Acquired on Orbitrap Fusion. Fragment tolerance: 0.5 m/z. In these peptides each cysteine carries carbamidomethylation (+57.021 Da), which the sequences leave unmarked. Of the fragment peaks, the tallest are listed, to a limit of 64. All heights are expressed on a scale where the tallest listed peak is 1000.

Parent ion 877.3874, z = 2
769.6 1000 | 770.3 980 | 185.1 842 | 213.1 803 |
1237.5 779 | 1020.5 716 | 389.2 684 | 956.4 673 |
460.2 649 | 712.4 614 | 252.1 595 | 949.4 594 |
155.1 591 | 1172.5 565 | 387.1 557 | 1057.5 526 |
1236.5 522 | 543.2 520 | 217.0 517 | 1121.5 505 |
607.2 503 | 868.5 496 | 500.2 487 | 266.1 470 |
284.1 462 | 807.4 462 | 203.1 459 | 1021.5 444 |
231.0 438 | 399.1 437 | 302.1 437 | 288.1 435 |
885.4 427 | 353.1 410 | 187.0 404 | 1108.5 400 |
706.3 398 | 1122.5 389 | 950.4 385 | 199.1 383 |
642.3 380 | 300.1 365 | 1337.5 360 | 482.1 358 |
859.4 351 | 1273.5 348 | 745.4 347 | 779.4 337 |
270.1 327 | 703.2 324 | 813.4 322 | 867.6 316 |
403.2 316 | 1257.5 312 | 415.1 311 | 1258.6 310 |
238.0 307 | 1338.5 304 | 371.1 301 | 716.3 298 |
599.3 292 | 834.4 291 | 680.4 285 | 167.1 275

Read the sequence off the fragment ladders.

Neutral precursor mass: 1752.760 Da, from m/z 877.3874 at charge 2+.

Here is the y series, read from the C-terminus and starting from water plus a proton (19.018):
y? 155.1: +136.1 = residues not identified by this step
y? 389.2: +234.1 = a gap (could be A + Y, or F + S, or H + P, or M(+15.99) + S, in either order)
y? 460.2: +71.0 = A
y? 607.2: +147.0 = possibly F, or M(+15.99)
y? 706.3: +99.1 = V
y? 834.4: +128.1 = K/Q
y? 949.4: +115.0 = D
y? 1020.5: +71.1 = A
y? 1121.5: +101.0 = T
y? 1236.5: +115.0 = D
y? 1337.5: +101.0 = T
MH+ - last y ion: 416.3 = residues not identified by this step

Together the steps give (416.3 Da)TDTAD(K/Q)V(147.0 Da)A(234.1 Da)(136.1 Da), with each open stretch written as its mass.

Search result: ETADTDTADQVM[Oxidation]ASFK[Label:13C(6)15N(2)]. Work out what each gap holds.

- ETAD: calculated 416.154, observed 416.3
- M[Oxidation]: calculated 147.035, observed 147.0
- SF: calculated 234.100, observed 234.1
- K[Label:13C(6)15N(2)]: calculated 136.109, observed 136.1
The peptide's calculated mass is 1752.760 Da.

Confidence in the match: 99%
Fragment assignments: 213.1 [b(2)-H2O], 1020.5 [y(9)], 389.2 [y(3)], 460.2 [y(4)], 949.4 [y(8)], 155.1 [y(1)], 1236.5 [y(11)], 1121.5 [y(10)], 607.2 [y(5)], 868.5 [precursor-H2O++], 500.2 [b(5)-H2O], 284.1 [y(2)-H2O or b(3)-H2O], 203.1 [a(2)], 1021.5 [y(9) M+1], 231.0 [b(2)], 399.1 [b(4)-H2O], 302.1 [y(2) or b(3)], 706.3 [y(6)], 1122.5 [y(10) M+1], 950.4 [y(8) M+1], 1337.5 [y(12)], 1338.5 [y(12) M+1], 716.3 [b(7)-H2O], 834.4 [y(7)]